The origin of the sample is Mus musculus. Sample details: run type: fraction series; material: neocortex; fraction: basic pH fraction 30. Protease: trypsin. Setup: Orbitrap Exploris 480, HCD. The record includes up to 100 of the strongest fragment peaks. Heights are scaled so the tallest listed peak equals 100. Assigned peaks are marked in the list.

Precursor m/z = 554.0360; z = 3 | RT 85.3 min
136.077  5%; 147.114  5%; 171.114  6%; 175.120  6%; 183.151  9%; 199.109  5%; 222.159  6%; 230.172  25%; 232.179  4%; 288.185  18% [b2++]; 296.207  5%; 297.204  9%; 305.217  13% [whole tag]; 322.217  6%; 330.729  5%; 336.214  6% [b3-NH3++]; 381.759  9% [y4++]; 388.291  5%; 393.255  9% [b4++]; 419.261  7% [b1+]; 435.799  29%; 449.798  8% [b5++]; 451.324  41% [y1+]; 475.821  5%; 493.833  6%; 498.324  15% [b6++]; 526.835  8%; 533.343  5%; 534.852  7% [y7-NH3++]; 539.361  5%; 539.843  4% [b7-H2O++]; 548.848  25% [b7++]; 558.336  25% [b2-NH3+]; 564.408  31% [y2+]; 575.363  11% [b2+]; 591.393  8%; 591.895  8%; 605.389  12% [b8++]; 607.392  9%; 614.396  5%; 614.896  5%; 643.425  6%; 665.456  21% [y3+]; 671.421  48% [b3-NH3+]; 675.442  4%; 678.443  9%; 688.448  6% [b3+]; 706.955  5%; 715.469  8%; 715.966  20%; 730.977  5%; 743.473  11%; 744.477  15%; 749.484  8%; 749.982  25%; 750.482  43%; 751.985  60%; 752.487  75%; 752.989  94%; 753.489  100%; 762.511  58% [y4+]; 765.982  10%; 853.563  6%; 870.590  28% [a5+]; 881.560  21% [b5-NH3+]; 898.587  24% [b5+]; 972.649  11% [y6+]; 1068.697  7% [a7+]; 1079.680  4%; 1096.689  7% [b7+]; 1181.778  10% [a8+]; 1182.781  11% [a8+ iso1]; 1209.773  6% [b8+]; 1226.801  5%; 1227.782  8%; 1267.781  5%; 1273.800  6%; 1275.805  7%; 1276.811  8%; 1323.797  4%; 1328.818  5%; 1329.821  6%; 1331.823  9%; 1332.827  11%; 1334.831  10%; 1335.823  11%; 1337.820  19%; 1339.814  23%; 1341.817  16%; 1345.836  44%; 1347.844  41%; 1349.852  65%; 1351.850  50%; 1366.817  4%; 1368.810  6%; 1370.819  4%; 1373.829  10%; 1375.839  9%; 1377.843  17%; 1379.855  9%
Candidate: [TMTpro]-NRLPLPTIK[TMTpro]
Confidence in the match: confident, 99%
Could also be: none found
Mods: a TMTpro tag on the N-terminus and a TMTpro tag on K9
Calculated mass: 1659.0693 Da
Error: +10.2 ppm
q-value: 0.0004
Protein: Cytosolic carboxypeptidase 1 (Agtpbp1, Q641K1)
Protein positions: 329-337
Species: Mus musculus
Precursor neutral mass: 1659.086 Da
Order taken from the database: none